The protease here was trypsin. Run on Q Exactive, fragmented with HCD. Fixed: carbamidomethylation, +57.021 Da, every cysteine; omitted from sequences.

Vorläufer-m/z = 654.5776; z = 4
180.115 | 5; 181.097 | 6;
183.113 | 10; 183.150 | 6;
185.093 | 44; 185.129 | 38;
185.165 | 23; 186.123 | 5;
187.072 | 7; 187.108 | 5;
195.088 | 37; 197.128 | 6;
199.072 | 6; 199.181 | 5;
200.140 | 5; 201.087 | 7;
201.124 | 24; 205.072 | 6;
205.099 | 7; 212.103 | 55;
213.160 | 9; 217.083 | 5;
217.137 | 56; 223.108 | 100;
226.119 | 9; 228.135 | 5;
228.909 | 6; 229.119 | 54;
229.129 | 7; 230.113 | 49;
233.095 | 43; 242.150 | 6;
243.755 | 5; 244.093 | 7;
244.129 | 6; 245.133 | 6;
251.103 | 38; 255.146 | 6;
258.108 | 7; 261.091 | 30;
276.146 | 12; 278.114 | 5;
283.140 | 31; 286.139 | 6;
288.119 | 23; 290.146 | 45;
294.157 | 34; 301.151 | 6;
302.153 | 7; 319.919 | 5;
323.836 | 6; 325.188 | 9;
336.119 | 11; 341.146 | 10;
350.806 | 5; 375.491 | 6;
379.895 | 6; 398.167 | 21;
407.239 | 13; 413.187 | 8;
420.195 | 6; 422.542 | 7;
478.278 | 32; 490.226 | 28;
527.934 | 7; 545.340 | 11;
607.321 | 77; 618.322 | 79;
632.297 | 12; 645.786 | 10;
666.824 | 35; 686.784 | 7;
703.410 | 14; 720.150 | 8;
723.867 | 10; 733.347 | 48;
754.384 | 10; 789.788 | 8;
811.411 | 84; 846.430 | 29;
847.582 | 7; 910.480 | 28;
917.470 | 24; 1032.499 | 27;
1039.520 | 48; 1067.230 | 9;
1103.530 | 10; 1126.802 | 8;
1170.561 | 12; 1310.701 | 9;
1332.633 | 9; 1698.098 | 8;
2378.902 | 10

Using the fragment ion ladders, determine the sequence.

The precursor at m/z 654.5776 with charge 4+ has a neutral mass of 2614.281 Da.

y ions read from the C-terminal end; the starting point is water plus a proton (19.018):
y2 290.146: +271.128 = a gap consistent with D + R
y4 490.226: +200.080 = a gap consistent with A + E
y5 618.322: +128.096 = K
y6 733.347: +115.025 = D
y7 846.430: +113.083 = L/I
y8 917.470: +71.040 = A
y9 1032.499: +115.029 = D
y10 1103.530: +71.031 = A
y? 1332.633: +229.103 = a gap consistent with Q + T
From the last y ion to the intact peptide (MH+): 1282.66 = a stretch of undetermined residues

b ladder (N-terminus first), start = proton (1.007):
b2 195.088: +194.081 = a gap consistent with G + H
b3 294.157: +99.069 = V
b4 407.239: +113.082 = L/I
b5 478.278: +71.039 = A
b6 607.321: +129.043 = E
b7 754.384: +147.063 = F
b8 811.411: +57.027 = G
b9 910.480: +99.069 = V
b10 1039.520: +129.040 = E
b11 1170.561: +131.041 = M

Given the precursor mass, the b ion at 1170.561 and the y ion at 1332.633 break bonds that are 113.10 apart: L/I

Putting the steps together: <gap 194.081>VLAEFGVEML<gap 229.103>ADALDK<gap 200.080><gap 271.128>. This is not a full sequence. L is written for L/I.

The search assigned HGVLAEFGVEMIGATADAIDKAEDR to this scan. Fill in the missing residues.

The gap of 194.081 is HG, calculated 194.080.
The gap of 229.103 is GAT, calculated 229.106.
The gap of 200.080 is AE, calculated 200.080.
The gap of 271.128 is DR, calculated 271.128.
Calculated mass 2614.270 Da; observed 2614.281 Da.

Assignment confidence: 99%
Annotated peaks: y2 (290.146), y4 (490.226), y5 (618.322), y6 (733.347), y7 (846.430), y8 (917.470), y9 (1032.499), y10 (1103.530), y13 (1332.633), y13^2+ (666.824), b2 (195.088), b3 (294.157), b4 (407.239), b5 (478.278), b6 (607.321), b7 (754.384), b8 (811.411), b9 (910.480), b10 (1039.520), b11 (1170.561), y5-17^2+ (301.151), b3-18 (276.146), LA internal (185.129), VL-28 internal (185.165), AD internal (187.072), KA internal (200.140), AE internal (201.087), VE-28 internal (201.124), FG internal (205.099), GAT-18 internal (212.103), VL internal (213.160), MI-28 internal (217.137), VE internal (229.119), GAT internal (230.113), EM-28 internal (233.095), IGA internal (242.150), DK internal (244.129), MI internal (245.133), ADA internal (258.108), EM internal (261.091), GVE internal (286.139), TAD internal (288.119), MIG internal (302.153)